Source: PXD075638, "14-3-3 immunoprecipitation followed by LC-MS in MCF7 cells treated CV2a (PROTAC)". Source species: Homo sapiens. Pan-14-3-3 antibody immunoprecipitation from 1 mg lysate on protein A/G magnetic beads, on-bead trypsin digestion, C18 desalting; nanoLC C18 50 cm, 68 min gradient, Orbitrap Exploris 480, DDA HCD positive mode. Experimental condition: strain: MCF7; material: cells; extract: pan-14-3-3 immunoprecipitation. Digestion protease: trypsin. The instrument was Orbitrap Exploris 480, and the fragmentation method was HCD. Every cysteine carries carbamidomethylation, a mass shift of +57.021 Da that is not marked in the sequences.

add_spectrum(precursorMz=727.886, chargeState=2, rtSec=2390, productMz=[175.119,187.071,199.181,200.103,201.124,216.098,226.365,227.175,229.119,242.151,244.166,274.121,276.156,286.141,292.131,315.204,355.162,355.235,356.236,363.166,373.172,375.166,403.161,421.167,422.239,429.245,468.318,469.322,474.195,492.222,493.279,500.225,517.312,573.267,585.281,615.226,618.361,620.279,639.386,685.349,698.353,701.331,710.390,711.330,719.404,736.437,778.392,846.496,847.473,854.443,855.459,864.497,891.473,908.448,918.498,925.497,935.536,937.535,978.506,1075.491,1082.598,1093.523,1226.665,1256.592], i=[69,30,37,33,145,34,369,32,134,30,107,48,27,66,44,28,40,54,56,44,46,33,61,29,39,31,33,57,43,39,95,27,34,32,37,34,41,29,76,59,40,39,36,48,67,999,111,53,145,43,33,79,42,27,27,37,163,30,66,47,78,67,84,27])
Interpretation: VEGSFAQPPLNAPK (0.99)
Monoisotopic mass: 1453.7565 Da
Explained intensity: 58%
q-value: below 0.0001
Source protein: Regulator of G-protein signaling 12 (RGS12, O14924)
Position in protein: 586-599
Precursor neutral mass: 1453.757 Da
Ion assignments: EG internal 187.07; AQ internal 200.10; a2 201.12; b2 229.12; y2 244.17; GSF-H2O internal 274.12; b3 286.14; GSF internal 292.13; y3 315.20; b4-H2O 355.16; GSFA internal 363.17; b4 373.17; PPLN internal 422.24; y4 429.25; PPLNA internal 493.28; b6-H2O 573.27; y6 639.39; b7-H2O 701.33; y7-NH3 719.40; y7 736.44; y8-NH3 847.47; y8 864.50; y9-NH3 918.50; y9 935.54; y10 1082.60; y12 1226.67